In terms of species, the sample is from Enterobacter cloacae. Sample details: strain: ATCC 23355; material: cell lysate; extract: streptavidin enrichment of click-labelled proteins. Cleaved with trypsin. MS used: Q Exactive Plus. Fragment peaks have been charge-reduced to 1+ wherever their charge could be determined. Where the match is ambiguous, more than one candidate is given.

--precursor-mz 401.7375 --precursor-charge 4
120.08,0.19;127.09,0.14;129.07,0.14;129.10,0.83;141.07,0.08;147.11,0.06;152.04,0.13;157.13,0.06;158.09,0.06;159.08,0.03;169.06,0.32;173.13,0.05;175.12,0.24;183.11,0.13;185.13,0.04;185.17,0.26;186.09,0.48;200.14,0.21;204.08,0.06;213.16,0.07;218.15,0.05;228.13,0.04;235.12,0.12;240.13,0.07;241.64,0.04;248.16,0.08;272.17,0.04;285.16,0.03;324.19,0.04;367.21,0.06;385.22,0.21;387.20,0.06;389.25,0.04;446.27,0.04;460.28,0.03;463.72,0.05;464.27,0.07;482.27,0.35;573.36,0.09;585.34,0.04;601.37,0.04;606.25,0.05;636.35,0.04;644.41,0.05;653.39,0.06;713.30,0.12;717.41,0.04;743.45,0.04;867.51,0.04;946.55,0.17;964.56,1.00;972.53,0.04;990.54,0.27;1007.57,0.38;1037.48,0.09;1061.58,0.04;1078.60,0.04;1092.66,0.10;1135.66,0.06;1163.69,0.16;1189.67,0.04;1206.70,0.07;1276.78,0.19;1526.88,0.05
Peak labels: 964.56 y9; 129.10 y1-H2O; 186.09 b2; 482.27 y4; 169.06 b2-NH3; 385.22 y3; 946.55 y9-H2O; 248.16 y2; 464.27 y4-H2O; 1206.70 y11; 147.11 y1; 1135.66 y10; 367.21 y3-H2O; 158.09 a2; 241.64 y4 2+; 867.51 y8; 1189.67 y11-NH3; 285.16 b3
Ranked matches:
1. GQVLAK(carb)PGSIKPHTK, 55%
2. GQVLAKPGSIK(carb)PHTK, 30%
The peaks do not settle the modification site.